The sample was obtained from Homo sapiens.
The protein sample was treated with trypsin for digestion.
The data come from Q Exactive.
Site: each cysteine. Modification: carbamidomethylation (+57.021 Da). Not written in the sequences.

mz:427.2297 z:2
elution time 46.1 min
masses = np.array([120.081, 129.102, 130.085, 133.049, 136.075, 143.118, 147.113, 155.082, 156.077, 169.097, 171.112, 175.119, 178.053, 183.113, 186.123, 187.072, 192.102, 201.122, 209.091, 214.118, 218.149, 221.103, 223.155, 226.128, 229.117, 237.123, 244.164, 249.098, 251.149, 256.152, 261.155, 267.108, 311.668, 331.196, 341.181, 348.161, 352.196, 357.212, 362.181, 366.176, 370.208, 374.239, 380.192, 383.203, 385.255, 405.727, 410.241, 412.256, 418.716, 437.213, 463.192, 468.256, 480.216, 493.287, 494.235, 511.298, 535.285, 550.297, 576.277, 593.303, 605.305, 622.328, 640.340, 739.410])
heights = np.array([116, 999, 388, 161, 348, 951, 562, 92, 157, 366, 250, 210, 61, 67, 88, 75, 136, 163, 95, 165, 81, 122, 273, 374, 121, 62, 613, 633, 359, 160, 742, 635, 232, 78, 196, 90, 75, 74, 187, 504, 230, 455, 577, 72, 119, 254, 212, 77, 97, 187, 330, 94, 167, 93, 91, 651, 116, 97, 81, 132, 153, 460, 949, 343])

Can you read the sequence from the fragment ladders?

The precursor's neutral mass is 852.445 Da, given m/z 427.2297 and charge 2+.

y ions: C-terminus first, starting mass water plus a proton (19.018):
y1 147.113: +128.095 = K
y2 261.155: +114.042 = N
y3 374.239: +113.084 = L/I
y4 511.298: +137.059 = H
y5 640.340: +129.042 = E
y6 739.410: +99.070 = V
MH+ exceeds the last y ion by 114.04, corresponding to a gap consistent with N, or G + G

b series, reading in from the N-terminus, initial value a proton (1.007):
b2 214.118: +213.111 = possibly G + R, or N + V
b4 480.216: +266.098 = possibly E + H
b5 593.303: +113.087 = L/I
The last b ion falls 242.14 short of MH+ minus water, which corresponds to possibly E + L/I, or K + N

These steps get as far as [gap 114.04]VEHLNK, leaving the gaps open. I and L are not distinguished.

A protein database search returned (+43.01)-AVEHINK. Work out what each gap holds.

114.04: (+43.01)-A, 114.043 by calculation
The whole peptide comes to 852.445 Da, against 852.445 measured.

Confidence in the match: 85%
Peak assignments: 129.102 y1-H2O, 640.340 y5, 261.155 y2, 511.298 y4, 380.192 int. EHI, 147.113 y1, 366.176 int. VEH, 622.328 y5-H2O, 374.239 y3, 130.085 y1-NH3, 739.410 y6, 311.668 y5-H2O^2+, 370.208 y6^2+, 362.181 int. EHI-H2O, 480.216 b4, 214.118 b2, 256.152 y4^2+, 593.303 b5, 418.716 precursor-NH3^2+, 493.287 y4-H2O, 494.235 int. EHIN, 186.123 a2, 357.212 y3-NH3